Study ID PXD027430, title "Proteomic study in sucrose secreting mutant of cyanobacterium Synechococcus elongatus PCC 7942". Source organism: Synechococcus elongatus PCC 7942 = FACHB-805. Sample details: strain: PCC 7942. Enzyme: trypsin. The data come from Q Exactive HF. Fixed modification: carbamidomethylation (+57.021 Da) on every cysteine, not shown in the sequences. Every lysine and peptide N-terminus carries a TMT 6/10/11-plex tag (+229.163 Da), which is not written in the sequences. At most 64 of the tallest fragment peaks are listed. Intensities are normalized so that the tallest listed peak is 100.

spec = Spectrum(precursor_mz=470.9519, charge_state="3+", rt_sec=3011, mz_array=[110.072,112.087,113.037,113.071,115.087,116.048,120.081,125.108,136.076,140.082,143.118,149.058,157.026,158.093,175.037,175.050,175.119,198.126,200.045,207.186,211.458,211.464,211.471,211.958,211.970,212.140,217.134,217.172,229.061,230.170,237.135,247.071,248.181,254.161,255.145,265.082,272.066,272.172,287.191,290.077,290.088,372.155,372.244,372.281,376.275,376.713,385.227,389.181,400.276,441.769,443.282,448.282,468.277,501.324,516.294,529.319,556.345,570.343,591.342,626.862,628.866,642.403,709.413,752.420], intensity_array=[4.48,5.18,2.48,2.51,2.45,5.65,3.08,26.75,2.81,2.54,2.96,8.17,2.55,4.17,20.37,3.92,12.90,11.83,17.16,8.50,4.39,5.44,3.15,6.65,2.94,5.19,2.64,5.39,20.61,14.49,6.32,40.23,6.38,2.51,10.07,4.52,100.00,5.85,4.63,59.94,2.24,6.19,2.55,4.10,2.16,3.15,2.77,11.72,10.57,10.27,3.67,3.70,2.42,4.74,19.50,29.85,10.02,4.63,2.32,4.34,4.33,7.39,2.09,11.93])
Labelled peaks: y1 = 175.119 | y2 = 272.172 | y4 = 516.294 | y6^2 = 385.227 | y7^2 = 441.769 | b1 = 287.191 | b2 = 400.276 | b3 = 529.319 | b4 = 642.403 | b6^2 = 448.282 | b8^2 = 570.343 | y1-NH3 = 158.093 | y2-H2O = 254.161 | y2-NH3 = 255.145 | y6-NH3 = 752.420 | y6-NH3^2 = 376.713 | a2 = 372.281 | a3 = 501.324 | imm R-NH3 = 112.087 | imm F = 120.081 | intact tag = 230.170
Call: GIELPRPFPR [secure, 99%]
Monoisotopic mass: 1409.8346 Da; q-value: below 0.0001; Neutral mass: 1409.834 Da